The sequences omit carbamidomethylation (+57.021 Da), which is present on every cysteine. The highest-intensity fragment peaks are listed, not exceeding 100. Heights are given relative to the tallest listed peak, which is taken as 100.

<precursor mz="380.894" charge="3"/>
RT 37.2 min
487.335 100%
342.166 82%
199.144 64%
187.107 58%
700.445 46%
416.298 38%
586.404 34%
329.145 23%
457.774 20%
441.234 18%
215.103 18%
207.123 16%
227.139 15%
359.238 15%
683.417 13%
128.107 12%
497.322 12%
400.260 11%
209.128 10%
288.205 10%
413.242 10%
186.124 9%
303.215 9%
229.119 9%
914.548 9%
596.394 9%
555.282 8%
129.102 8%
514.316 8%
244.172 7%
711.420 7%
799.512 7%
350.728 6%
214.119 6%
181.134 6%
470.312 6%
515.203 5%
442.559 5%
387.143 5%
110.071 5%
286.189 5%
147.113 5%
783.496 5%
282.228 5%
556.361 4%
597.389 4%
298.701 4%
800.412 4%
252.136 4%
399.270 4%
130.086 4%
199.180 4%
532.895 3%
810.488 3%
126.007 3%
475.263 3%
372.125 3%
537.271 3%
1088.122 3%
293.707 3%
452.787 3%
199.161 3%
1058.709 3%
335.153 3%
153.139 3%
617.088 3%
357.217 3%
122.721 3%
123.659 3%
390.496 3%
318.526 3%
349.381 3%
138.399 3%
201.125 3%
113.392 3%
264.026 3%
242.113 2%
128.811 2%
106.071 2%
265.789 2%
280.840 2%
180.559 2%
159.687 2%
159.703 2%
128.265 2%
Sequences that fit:
1. [+42.0106]-ALDVNVALRK (prob. 99%)
PTMs: acetylation on the N-terminus
Monoisotopic mass: 1139.6663 Da
Intensity explained: 75%
Cleavages seen: 9 of 9
Protein match: Retinol-binding protein 1 (RBP1, P09455)
Protein positions: 23-32
Taxon: Homo sapiens
Neutral mass: 1139.660 Da
Order not fixed by the main ion series: none
Labelled peaks: 129.102: y1-H2O, 130.086: y1-NH3, 147.113: y1, 186.124: int VN-CO, 187.107: int DV-CO, 199.144: a2, 201.125: int LD-CO, 209.128: b2-H2O, 214.119: int VN, 215.103: int DV, 227.139: b2, 229.119: int LD, 244.172: y4²⁺, 286.189: y2-NH3, 293.707: y5²⁺, 303.215: y2, 329.145: int DVN, 342.166: b3, 350.728: y6²⁺, 399.270: y3-NH3, 400.260: y7²⁺, 413.242: a4, 416.298: y3, 441.234: b4, 457.774: y8²⁺, 470.312: y4-NH3, 487.335: y4, 514.316: y9²⁺, 537.271: b5-H2O, 555.282: b5, 586.404: y5, 683.417: y6-NH3, 700.445: y6, 799.512: y7, 914.548: y8

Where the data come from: Sample source (organism): Homo sapiens. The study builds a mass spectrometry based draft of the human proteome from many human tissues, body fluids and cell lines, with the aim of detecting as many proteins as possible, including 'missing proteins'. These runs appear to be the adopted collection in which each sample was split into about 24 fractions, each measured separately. Proteins were subjected to digestion with trypsin. Fragmentation technique: HCD.